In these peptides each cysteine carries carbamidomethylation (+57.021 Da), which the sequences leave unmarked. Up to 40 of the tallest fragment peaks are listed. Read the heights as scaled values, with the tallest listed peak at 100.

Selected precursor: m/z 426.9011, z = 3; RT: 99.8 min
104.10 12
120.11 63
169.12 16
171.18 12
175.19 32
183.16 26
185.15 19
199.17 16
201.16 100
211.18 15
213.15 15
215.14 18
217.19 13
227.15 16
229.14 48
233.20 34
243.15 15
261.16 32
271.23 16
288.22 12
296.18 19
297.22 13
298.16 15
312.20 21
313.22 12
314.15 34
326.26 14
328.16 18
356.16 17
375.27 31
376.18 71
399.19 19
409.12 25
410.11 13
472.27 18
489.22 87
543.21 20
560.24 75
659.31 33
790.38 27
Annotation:
104.10,imm. M
120.11,imm. F
175.19,y1
201.16,a2
229.14,b2
288.22,y2
375.27,y3
376.18,b3
489.22,y4 or b4
543.21,y5-NH3
560.24,y5
659.31,y6
790.38,y7 or b7
Peptide candidates:
#1 DLFLMVANSLR	99%
Formula: C57H95N15O16S
Matched intensity: 55%
Backbone bonds with an ion: 7 of 10
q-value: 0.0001
From protein: Uncharacterized protein (SPN3US_0078, G5DEH1)
Location: 460-470
Taxon: Salmonella phage
Measured neutral mass: 1277.681 Da

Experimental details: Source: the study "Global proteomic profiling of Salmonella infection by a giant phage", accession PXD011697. The sample material stems from Salmonella phage SPN3US. Sample details: material: cells; medium: M9CA medium with glucose. Proteins were cut into peptides with trypsin. What were the spectra measured on? Orbitrap Fusion Lumos. The fragment scans are low resolution (about ±0.5 m/z).